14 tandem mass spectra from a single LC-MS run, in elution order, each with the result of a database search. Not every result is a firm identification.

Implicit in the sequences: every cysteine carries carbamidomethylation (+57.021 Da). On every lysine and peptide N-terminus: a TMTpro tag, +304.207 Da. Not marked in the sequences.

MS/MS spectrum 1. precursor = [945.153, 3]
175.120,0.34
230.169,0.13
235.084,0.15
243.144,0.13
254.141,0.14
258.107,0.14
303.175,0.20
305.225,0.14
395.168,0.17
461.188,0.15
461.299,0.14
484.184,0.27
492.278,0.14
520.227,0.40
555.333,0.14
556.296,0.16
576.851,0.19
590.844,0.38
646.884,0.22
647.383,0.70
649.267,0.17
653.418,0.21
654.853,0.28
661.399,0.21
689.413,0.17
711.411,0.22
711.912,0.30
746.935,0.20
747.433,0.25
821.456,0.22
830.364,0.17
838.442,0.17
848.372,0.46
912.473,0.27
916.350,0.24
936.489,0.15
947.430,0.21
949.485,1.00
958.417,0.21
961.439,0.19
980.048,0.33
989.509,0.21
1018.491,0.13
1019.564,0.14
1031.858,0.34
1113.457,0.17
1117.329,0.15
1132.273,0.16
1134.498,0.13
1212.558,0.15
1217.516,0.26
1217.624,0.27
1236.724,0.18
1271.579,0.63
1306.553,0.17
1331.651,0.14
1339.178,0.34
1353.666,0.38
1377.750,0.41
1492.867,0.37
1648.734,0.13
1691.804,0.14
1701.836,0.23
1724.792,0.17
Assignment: EKNEAIQAAHDAVAQEGQCR (very high, 99%)
PTMs: only the fixed ones
Theoretical neutral mass: 2832.4434 Da
Peak annotations: 175.120 (y1), 395.168 (internal-AAHD), 520.227 (y4), 555.333 (b4++), 590.844 (b5++), 647.383 (b6++), 649.267 (y5), 711.411 (b7++), 711.912 (b7++ 13C), 746.935 (b8++), 747.433 (internal-KNEA), 830.364 (y7-H2O), 848.372 (y7), 947.430 (y8), 1018.491 (y9), 1492.867 (b8), 1724.792 (y16)

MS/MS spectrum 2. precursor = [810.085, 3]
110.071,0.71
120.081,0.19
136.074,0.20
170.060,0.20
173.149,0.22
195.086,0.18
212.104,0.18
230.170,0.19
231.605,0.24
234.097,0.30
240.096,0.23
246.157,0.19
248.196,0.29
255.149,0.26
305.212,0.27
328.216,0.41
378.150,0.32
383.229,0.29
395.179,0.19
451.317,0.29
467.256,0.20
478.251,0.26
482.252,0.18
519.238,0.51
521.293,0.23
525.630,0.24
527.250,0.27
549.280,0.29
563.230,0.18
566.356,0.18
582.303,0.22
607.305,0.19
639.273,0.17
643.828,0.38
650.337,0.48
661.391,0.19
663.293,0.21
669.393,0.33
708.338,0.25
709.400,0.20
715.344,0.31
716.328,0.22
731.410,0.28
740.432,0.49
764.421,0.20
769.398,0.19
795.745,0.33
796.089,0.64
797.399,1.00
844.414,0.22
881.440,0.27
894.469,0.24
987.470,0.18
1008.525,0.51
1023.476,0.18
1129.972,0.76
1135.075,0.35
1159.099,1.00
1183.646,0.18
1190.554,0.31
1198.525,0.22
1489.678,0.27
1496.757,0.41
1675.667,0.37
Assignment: TDEFPRHGSN[Deamidated]IEAMSK (moderate, 80%); alternatively TDEFPRHGSNIEAMSK as its M+1 isotope (very low, 10%)
Peak annotations for the leading candidate: 110.071 (immonium H), 120.081 (immonium F), 451.317 (y1), 521.293 (b2), 650.337 (b3), 669.393 (y3), 715.344 (b10-NH3++), 740.432 (y4), 797.399 (b4), 881.440 (y13-NH3++), 894.469 (b5)

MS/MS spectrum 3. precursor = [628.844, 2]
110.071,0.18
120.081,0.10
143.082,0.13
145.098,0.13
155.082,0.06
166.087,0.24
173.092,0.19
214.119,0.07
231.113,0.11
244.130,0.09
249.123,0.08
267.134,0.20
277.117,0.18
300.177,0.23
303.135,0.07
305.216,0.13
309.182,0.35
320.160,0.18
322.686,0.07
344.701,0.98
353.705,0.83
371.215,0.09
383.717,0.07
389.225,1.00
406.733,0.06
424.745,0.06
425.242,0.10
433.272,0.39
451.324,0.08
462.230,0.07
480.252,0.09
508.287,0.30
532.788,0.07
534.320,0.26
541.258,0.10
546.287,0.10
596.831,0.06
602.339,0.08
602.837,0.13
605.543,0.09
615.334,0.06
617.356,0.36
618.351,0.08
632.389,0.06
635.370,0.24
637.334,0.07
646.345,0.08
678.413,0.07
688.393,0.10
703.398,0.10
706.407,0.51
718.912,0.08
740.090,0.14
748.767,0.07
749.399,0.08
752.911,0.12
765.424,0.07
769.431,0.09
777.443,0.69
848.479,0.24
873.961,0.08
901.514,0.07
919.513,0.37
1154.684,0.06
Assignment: QTTAAAAATF (very high, 99%)
PTMs: only the fixed ones
Theoretical neutral mass: 1255.6733 Da
Peak annotations: 120.081 (immonium F), 166.087 (y1), 214.119 (internal-AAA), 244.130 (internal-TAA), 249.123 (y2-H2O), 267.134 (y2), 305.216 (tag ion), 320.160 (y3-H2O), 433.272 (b1), 462.230 (y5-H2O), 480.252 (y5), 534.320 (b2), 617.356 (b3-H2O), 635.370 (b3), 678.413 (a4), 688.393 (b4-H2O), 706.407 (b4), 777.443 (b5), 848.479 (b6), 901.514 (b7-H2O), 919.513 (b7)

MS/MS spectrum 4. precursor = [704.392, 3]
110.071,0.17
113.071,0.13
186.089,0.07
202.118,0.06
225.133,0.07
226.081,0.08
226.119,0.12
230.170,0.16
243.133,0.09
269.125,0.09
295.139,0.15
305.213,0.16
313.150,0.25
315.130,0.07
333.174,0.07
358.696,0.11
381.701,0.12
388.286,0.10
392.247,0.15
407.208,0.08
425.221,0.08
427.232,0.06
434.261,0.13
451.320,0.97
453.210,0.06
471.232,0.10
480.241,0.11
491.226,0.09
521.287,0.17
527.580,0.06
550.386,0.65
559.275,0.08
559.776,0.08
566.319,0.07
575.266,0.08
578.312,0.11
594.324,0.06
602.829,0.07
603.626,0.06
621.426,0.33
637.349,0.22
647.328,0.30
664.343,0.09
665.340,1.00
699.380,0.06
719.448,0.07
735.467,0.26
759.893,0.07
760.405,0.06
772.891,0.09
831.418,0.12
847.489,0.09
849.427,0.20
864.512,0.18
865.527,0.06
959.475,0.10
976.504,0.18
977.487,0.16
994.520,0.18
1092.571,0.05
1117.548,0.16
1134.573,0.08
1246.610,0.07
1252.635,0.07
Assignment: SEGSPSQ[Deamidated]RLENAVK (high, 85%)
PTMs: deamidation on Q7
Theoretical neutral mass: 2110.1515 Da
Peak annotations: 186.089 (internal-NA), 243.133 (internal-LE), 305.213 (tag ion), 315.130 (internal-ENA), 392.247 (b1), 451.320 (y1), 521.287 (b2), 550.386 (y2), 559.275 (b8-NH3++), 559.776 (b8-NH3++ 13C), 578.312 (b3), 621.426 (y3), 637.349 (a4), 647.328 (b4-H2O), 665.340 (b4), 735.467 (y4), 831.418 (b6-H2O), 847.489 (y5-NH3), 849.427 (b6), 864.512 (y5), 1117.548 (b8-NH3), 1134.573 (b8)

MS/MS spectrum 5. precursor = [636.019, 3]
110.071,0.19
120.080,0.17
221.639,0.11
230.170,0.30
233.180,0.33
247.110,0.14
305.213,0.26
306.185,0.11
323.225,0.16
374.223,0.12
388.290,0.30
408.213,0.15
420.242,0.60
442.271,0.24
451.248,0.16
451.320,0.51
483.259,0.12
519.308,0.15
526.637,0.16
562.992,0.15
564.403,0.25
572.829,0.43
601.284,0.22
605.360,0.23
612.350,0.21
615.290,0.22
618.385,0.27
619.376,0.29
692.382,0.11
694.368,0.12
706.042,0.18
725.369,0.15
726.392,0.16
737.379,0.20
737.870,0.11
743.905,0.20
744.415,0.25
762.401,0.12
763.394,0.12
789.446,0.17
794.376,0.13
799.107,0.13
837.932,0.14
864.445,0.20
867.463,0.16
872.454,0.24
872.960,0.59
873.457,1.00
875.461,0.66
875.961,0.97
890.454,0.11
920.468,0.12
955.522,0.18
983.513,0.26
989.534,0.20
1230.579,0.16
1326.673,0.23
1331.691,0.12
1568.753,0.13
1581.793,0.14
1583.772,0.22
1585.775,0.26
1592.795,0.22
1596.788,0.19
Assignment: DVAGDASESALLK with a sodium ion in place of a proton (+21.982 Da); the site is not settled (high, 90%)
Peak annotations: 305.213 (tag ion), 420.242 (b1), 451.320 (y1), 519.308 (b2), 564.403 (y2), 572.829 (y8++), 694.368 (y11++), 743.905 (y12++), 762.401 (b5), 920.468 (b7)

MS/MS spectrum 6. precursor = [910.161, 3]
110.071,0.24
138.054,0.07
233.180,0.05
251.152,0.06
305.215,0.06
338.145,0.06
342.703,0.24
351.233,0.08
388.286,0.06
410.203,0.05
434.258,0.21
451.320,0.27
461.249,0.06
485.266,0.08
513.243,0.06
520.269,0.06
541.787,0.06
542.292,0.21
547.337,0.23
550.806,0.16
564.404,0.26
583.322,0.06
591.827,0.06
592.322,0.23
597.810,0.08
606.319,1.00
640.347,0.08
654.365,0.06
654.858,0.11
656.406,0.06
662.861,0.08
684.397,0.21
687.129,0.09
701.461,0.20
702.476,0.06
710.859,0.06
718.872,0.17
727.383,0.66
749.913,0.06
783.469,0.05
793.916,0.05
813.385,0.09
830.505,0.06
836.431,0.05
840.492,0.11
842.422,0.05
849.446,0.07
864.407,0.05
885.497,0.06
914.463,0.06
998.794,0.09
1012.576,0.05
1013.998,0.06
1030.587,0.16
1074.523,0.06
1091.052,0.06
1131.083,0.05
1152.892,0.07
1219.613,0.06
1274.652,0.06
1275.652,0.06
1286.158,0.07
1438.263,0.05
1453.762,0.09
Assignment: ELHVGENQIEMLEAEHLK as its M+1 isotope (very high, 99%)
PTMs: only the fixed ones
Theoretical neutral mass: 2726.4558 Da
Peak annotations: 110.071 (immonium H), 251.152 (internal-LH), 305.215 (tag ion), 338.145 (internal-AEH), 342.703 (b3++), 351.233 (y3++), 434.258 (b1), 451.320 (y1), 485.266 (b6++), 542.292 (b7++), 547.337 (b2), 564.404 (y2), 597.810 (b8-NH3++), 606.319 (b8++), 656.406 (a3), 662.861 (b9++), 684.397 (b3), 701.461 (y3), 718.872 (b10-NH3++), 727.383 (b10++), 749.913 (y10-H2O++), 783.469 (b4), 830.505 (y4), 840.492 (b5), 849.446 (b12++), 1012.576 (y6-H2O), 1013.998 (b15++), 1030.587 (y6), 1091.052 (y16++), 1453.762 (b10)

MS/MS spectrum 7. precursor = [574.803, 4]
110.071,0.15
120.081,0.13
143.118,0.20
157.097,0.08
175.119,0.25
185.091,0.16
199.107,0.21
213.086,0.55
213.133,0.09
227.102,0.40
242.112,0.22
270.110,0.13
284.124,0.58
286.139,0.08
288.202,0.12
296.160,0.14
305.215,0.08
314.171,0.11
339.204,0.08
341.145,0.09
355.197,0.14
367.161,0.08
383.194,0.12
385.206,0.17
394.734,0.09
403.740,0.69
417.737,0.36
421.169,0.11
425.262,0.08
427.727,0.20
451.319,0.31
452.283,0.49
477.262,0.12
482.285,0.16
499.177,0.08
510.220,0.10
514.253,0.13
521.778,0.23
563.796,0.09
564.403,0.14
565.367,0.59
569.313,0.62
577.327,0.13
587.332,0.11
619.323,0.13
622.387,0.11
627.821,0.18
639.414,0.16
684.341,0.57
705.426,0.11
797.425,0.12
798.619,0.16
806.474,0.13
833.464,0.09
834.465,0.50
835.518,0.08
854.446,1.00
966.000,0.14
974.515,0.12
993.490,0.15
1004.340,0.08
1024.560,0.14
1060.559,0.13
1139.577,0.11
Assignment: FLGT[Dehydrated]EPEPDAVGLDSGHIR (moderate, 65%); alternatively FLGTE[Dehydrated]PEPDAVGLDSGHIR (very low, 25%)
Peak annotations for the leading candidate: 110.071 (immonium H), 120.081 (immonium F), 157.097 (internal-VG), 175.119 (y1), 185.091 (internal-T[Dehydrated]E-CO), 199.107 (internal-EP-CO), 213.086 (internal-T[Dehydrated]E), 213.133 (y3++), 227.102 (internal-EP), 270.110 (internal-GT[Dehydrated]E), 284.124 (internal-PDA), 286.139 (internal-DAV), 288.202 (y2), 305.215 (tag ion), 367.161 (internal-GT[Dehydrated]EP), 383.194 (internal-LGT[Dehydrated]E), 385.206 (internal-VGLD), 425.262 (y3), 427.727 (y8++), 452.283 (b1), 477.262 (y9++), 482.285 (y4), 510.220 (internal-PEPDA), 565.367 (b2), 569.313 (y5), 622.387 (b3), 684.341 (y6), 705.426 (b4), 797.425 (y7), 806.474 (a5), 834.465 (b5), 854.446 (y8), 1024.560 (y10), 1060.559 (b7), 1139.577 (y11)

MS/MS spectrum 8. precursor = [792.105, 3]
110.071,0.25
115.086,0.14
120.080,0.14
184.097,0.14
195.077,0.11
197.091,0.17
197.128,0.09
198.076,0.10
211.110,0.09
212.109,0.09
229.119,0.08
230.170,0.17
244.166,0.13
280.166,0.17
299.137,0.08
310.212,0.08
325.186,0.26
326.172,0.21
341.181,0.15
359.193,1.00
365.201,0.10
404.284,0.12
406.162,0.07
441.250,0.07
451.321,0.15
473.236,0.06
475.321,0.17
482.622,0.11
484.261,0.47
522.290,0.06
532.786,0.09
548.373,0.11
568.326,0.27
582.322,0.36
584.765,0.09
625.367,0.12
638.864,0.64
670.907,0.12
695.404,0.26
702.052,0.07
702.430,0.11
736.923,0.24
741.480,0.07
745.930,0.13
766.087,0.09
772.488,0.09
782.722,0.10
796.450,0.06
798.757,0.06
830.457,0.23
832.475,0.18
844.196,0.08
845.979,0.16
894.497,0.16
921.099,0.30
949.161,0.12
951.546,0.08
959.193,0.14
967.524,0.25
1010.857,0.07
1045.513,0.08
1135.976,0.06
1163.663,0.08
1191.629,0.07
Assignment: unassigned

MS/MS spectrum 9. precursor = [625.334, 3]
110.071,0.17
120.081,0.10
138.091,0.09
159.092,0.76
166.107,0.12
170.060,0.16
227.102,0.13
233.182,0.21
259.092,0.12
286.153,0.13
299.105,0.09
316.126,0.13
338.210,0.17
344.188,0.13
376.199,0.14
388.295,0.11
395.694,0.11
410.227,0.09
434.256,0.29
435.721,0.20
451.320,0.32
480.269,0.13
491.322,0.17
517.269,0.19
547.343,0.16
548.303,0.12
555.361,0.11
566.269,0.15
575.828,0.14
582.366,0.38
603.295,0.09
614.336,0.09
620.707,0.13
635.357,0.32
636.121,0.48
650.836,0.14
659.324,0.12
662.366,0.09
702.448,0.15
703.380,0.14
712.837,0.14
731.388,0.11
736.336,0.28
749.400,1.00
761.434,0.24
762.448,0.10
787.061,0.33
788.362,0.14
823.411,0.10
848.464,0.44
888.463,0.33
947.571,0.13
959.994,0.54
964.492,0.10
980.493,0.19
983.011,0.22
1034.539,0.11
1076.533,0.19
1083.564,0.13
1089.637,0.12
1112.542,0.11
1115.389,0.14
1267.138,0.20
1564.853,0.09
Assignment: EISDVWEEMK (very high, 99%)
PTMs: only the fixed ones
Theoretical neutral mass: 1872.9788 Da
Peak annotations: 159.092 (immonium W), 434.256 (b1), 451.320 (y1), 547.343 (b2), 582.366 (y2), 731.388 (b4-H2O), 749.400 (b4), 823.411 (y4-NH3), 848.464 (b5), 1034.539 (b6)

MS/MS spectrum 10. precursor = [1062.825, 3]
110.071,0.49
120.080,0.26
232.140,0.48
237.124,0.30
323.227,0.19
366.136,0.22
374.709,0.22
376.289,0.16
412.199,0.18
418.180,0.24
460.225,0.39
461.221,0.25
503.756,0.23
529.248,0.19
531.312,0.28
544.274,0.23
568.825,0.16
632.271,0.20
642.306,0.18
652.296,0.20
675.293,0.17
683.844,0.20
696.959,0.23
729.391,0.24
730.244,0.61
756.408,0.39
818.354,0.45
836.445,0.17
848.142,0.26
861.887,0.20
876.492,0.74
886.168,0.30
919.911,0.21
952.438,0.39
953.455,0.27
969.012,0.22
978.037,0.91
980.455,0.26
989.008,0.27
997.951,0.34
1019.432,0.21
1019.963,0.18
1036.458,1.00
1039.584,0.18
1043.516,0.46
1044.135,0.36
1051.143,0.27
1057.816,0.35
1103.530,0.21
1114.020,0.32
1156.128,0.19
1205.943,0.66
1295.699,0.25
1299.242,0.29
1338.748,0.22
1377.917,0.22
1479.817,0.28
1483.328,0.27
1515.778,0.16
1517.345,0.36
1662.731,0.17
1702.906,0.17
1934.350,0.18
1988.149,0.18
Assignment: VSCGDEFTIAATDDNHIFAWGN[Deamidated]GGNGR (low, 50%); alternatively VSCGDEFTIAATDDNHIFAWGNGGN[Deamidated]GR (very low, 5%)
Peak annotations for the leading candidate: 110.071 (immonium H), 120.080 (immonium F), 232.140 (y2), 376.289 (a1), 460.225 (y5), 632.271 (y7), 818.354 (y8), 952.438 (b6), 1019.432 (y10-NH3), 1036.458 (y10)

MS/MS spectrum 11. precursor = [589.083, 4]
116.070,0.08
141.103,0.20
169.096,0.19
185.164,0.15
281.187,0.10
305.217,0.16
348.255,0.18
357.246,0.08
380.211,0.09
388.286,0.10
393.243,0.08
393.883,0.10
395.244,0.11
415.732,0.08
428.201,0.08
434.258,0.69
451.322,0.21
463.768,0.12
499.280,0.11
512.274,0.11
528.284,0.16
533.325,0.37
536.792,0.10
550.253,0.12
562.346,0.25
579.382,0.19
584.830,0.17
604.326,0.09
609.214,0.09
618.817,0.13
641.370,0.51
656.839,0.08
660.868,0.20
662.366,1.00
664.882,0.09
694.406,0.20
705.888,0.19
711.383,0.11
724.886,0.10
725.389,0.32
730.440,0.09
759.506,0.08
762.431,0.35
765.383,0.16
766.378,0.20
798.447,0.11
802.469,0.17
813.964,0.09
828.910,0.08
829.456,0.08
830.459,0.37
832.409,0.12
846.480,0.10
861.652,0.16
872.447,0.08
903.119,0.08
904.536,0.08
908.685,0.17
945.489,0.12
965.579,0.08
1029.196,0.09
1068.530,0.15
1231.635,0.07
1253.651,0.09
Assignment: EVEPALELLEPIDQK + a sodium ion in place of a proton (+21.982 Da) (site open) (high, 90%)
Peak annotations: 141.103 (internal-PA-CO), 169.096 (internal-PA), 305.217 (tag ion), 395.244 (y4-H2O++), 434.258 (b1), 451.322 (y1), 528.284 (y6++), 533.325 (b2), 562.346 (y2-NH3), 579.382 (y2), 584.830 (y7++), 641.370 (y8++), 662.366 (b3), 694.406 (y3), 705.888 (y9++), 762.431 (y10++), 802.469 (a5), 830.459 (b5), 846.480 (y12++), 904.536 (y5)

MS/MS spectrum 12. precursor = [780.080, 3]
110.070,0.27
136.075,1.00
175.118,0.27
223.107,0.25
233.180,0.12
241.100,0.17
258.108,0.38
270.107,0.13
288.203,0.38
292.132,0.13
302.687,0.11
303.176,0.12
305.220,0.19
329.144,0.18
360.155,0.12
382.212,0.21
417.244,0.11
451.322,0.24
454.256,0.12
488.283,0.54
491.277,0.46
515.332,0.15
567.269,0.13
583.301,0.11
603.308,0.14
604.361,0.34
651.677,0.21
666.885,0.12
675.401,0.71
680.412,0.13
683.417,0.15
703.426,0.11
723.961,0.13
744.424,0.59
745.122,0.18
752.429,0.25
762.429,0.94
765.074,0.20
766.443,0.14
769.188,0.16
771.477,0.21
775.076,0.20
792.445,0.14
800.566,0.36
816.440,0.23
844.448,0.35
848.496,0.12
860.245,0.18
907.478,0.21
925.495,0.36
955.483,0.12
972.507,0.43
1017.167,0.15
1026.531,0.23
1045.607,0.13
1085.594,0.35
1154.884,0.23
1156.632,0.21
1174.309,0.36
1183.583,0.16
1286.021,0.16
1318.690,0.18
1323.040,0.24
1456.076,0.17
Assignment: ADIASYQEAIQQLDAELR (very high, 99%)
PTMs: only the fixed ones
Theoretical neutral mass: 2337.2137 Da
Peak annotations: 136.075 (immonium Y), 175.118 (y1), 258.108 (internal-QE), 288.203 (y2), 329.144 (internal-QEA), 417.244 (y3), 488.283 (y4), 491.277 (b2), 603.308 (y5), 604.361 (b3), 675.401 (b4), 744.424 (b5-H2O), 762.429 (b5), 844.448 (y7), 907.478 (b6-H2O), 925.495 (b6), 955.483 (y8-NH3), 972.507 (y8), 1085.594 (y9), 1156.632 (y10)

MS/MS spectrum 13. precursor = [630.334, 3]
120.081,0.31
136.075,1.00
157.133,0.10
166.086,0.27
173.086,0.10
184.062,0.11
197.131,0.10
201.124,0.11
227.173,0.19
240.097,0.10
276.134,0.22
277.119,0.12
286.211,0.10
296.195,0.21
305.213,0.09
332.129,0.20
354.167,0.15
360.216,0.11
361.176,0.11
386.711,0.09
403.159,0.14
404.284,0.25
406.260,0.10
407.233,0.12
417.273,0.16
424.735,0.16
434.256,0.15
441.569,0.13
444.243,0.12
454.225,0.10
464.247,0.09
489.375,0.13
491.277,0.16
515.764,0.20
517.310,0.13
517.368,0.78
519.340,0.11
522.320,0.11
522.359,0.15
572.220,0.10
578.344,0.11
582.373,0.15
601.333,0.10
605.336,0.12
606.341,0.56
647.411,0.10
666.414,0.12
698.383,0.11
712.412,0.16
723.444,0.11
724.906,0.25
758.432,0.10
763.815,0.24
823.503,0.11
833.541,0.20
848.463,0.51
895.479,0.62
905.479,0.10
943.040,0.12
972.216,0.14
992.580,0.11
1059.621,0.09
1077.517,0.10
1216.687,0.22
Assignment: ETAIELGYLTAEQF (moderate, 70%)
Peak annotations: 120.081 (immonium F), 136.075 (immonium Y), 166.086 (y1), 276.134 (y2-H2O), 277.119 (y2-NH3), 305.213 (tag ion), 406.260 (a1), 434.256 (b1), 578.344 (a3), 606.341 (b3), 848.463 (b5)

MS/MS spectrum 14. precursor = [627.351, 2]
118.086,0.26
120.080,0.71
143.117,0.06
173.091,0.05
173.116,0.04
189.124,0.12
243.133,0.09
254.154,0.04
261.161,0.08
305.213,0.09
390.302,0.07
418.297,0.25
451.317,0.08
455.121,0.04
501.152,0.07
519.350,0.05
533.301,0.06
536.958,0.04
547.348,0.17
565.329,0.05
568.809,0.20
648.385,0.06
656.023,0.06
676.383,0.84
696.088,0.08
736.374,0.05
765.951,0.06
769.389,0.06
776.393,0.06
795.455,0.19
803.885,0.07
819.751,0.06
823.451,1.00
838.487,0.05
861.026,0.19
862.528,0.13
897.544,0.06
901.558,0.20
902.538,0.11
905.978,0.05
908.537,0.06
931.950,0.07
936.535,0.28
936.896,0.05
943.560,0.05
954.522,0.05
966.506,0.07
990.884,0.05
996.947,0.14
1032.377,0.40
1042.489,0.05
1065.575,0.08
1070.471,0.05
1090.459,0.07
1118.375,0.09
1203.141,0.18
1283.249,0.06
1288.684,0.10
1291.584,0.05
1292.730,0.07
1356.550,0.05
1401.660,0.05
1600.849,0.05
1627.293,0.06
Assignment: IEEFLEAV (very high, 99%)
PTMs: only the fixed ones
Theoretical neutral mass: 1252.6876 Da
Peak annotations: 118.086 (y1), 120.080 (immonium F), 189.124 (y2), 243.133 (internal-LE), 261.161 (internal-FL), 305.213 (tag ion), 390.302 (a1), 418.297 (b1), 519.350 (a2), 547.348 (b2), 648.385 (a3), 676.383 (b3), 795.455 (a4), 823.451 (b4), 908.537 (a5), 936.535 (b5), 1065.575 (b6)

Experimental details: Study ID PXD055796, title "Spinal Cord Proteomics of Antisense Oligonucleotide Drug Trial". Sample species: Homo sapiens. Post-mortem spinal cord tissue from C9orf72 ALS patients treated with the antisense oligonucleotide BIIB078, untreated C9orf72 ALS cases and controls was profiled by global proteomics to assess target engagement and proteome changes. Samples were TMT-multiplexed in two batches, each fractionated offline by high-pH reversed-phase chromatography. Conditions of this sample: run type: fraction series; material: spinal cord tissue; extract: high-pH reversed-phase peptide fraction; fraction: 62. Digestion protease: trypsin. These are HCD spectra acquired on Orbitrap Astral.